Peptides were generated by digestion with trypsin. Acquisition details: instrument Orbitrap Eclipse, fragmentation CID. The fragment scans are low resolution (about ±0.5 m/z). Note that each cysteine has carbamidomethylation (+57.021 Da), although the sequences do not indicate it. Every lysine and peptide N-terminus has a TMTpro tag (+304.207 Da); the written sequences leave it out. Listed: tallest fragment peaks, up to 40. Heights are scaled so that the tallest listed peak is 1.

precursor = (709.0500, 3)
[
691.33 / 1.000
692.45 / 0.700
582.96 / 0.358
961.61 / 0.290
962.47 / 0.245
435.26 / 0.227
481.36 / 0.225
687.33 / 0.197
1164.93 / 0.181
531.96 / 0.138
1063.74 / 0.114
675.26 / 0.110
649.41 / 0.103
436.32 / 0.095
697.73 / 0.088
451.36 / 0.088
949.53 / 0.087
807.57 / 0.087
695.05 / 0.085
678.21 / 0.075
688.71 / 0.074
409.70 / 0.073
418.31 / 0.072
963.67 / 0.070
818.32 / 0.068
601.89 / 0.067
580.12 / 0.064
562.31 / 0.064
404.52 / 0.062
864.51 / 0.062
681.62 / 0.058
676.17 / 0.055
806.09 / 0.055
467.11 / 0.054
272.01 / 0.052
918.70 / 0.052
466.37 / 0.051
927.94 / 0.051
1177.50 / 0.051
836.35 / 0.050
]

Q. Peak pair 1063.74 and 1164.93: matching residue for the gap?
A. The interval measures 101.19 and matches threonine (T), residue mass 101.05.

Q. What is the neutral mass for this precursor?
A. 2124.128 Da; that is (m/z − 1.00728) times 3.

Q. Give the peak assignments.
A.
- 807.57: y7
- 404.52: y7^2
- 864.51: y8
- 961.61: y9
- 481.36: y9^2
- 531.96: y10^2
- 949.53: b6
- 1063.74: b7
- 1164.93: b8
- 582.96: b8^2
- 927.94: b15^2
- 580.12: y11-H2O^2
- 918.70: b15-H2O^2

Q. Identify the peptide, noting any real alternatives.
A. SQTQSLNTPGPTLSHPR
Probability correct: 0.99

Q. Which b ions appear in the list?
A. b6, b7, b8 and b15.

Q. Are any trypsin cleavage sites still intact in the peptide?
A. There are none.

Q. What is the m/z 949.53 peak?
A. The peak at m/z 949.53 is b6: the first 6 residues (SQTQSL), charge 1+.